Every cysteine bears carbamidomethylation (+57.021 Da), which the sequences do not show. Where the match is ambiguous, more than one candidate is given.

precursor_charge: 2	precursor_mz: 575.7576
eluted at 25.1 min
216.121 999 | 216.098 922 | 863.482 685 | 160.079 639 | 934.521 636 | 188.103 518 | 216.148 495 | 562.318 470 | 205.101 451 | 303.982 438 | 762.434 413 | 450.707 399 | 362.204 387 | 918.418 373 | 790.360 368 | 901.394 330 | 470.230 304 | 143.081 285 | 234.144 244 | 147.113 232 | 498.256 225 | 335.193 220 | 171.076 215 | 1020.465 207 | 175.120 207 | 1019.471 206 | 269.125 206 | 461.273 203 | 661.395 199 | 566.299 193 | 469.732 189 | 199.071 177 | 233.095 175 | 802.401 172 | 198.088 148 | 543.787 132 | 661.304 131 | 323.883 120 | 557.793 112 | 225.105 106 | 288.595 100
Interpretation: MTQEYYTSK
Chance of being right: 99%
Mods: none
Theoretical neutral mass: 1149.5012 Da
Error: -0.5 ppm
Matched intensity: 24%
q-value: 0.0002
Protein match: Inositol polyphosphate 5-phosphatase Ka isoform X1 (inpp5ka, A0A8M3AHJ9)
Residues: 385-393
Protein's organism: Danio rerio
Measured neutral mass: 1149.501 Da
Fragment annotation:
a_2 205.101
y_7-18^2 450.707
y_7 918.418
y_6 790.360
y_7-17 901.394
y_2 234.144
y_1 147.113
y_4 498.256
y_3 335.193
y_8 1019.471
b_2 233.095

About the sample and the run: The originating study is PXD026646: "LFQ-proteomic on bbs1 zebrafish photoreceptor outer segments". Organism: Danio rerio. The sample: material: photoreceptor outer segments (retina); genotype: bbs1 knockout; time: adult, 5 months; extract: sucrose gradient enriched outer segments. enzyme=trypsin. Which instrument and fragmentation? Q Exactive HF and HCD.